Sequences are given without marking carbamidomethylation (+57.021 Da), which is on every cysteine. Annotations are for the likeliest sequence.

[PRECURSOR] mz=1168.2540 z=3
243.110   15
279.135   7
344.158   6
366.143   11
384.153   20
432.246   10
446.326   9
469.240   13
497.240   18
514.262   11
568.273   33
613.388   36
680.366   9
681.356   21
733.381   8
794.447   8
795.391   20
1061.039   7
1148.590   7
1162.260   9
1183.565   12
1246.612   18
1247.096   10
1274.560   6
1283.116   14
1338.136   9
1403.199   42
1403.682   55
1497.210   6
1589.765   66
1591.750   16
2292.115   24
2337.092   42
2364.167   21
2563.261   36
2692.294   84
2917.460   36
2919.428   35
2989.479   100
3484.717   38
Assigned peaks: 432.246: y4, 733.381: y7, 568.273: y10^2, 1589.765: y14, 795.391: y14^2, 2364.167: y22, 1246.612: y23^2, 2563.261: y24, 2692.294: y25, 1403.199: y26^2, 2989.479: y28, 243.110: b2, 344.158: b3, 514.262: b5, 1338.136: y25-17^2, 384.153: b4-17, 497.240: b5-17, 680.366: b7-18, 681.356: b7-17, 794.447: b8-17, 1162.260: prec-18^3
Assignment: QNTGIALLEAQAATGFIVDPSRNECLSVDDAVK (confidence 90%)
PTMs: only the fixed ones
Theoretical neutral mass: 3501.7410 Da
Error: -0.2 ppm
Matched intensity: 59%
Protein: Plectin isoform X1 (plecb, A0A8M9PDC8)
Location: 4770-4802
Species: Danio rerio
Observed mass: 3501.740 Da

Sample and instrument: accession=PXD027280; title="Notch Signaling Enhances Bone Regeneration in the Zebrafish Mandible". Sample from Danio rerio. Conditions of this sample: material: regenerating mandible tissue. Cleaved with trypsin. The peptides were measured on Q Exactive HF. The peak lists were processed by MaxQuant, which moves fragments of known charge to their 1+ m/z.